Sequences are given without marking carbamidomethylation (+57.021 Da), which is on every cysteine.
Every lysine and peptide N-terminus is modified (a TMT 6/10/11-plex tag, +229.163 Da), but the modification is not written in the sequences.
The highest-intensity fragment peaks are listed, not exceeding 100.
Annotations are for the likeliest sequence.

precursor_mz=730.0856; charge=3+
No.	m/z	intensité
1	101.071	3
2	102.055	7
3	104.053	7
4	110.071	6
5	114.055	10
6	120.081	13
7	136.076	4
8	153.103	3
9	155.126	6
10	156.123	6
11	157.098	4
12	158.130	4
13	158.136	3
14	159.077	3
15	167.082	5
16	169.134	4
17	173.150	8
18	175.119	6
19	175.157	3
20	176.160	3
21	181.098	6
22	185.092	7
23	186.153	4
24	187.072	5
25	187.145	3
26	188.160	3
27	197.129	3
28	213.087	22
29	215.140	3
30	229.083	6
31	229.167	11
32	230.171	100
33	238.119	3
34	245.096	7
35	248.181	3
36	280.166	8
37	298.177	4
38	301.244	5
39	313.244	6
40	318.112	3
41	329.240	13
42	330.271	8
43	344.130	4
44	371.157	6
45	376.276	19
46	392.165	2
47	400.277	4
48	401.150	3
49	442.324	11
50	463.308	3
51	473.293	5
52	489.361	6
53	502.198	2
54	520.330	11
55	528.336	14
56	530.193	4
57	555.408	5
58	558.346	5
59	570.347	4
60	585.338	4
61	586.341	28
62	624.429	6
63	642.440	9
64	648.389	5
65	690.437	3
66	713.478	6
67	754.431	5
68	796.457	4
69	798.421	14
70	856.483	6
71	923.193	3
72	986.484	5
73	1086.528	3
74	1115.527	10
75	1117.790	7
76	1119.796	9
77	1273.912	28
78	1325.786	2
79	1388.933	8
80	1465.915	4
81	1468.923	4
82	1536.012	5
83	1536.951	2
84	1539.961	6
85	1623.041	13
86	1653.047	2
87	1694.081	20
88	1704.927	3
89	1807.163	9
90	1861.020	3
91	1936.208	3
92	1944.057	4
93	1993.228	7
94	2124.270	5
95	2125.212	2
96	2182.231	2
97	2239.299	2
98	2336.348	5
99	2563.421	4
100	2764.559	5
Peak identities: intact tag = 230.171 | y1 = 376.276 | b3 = 528.336 | immonium F = 120.081 | b1 = 329.240 | y3 = 520.330 | immonium E = 102.055 | b5 = 754.431 | a1 = 301.244 | y4 = 648.389 | b2 = 400.277 | immonium Q = 101.071 | y2 = 463.308
Likeliest peptide: VAQPETPVTLQFQGSK
Match probability: 90%
Calculated mass: 2187.2305 Da
Mass error: +2.0 ppm
Cleavages seen: 8 of 15
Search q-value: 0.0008
From protein: E1A-binding protein p400 (EP400, Q96L91)
Organism: Homo sapiens
Order taken from the database: P4-E5, T6-F12

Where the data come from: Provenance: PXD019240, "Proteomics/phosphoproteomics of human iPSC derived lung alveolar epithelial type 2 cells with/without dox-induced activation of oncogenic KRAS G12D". Sample source (organism): Homo sapiens. Sample conditions: strain: iPSC line with NKX2-1 GFP and SFTPC tdTomato reporters; material: iPSC-derived alveolar epithelial type 2 cells; genotype: doxycycline-inducible KRAS G12D in AAVS1; extract: whole proteome; tmt mix: doxycycline vs vehicle. Cleaved with trypsin. The spectra were recorded on Q Exactive HF-X. Note that fragments of known charge are reported as if singly charged.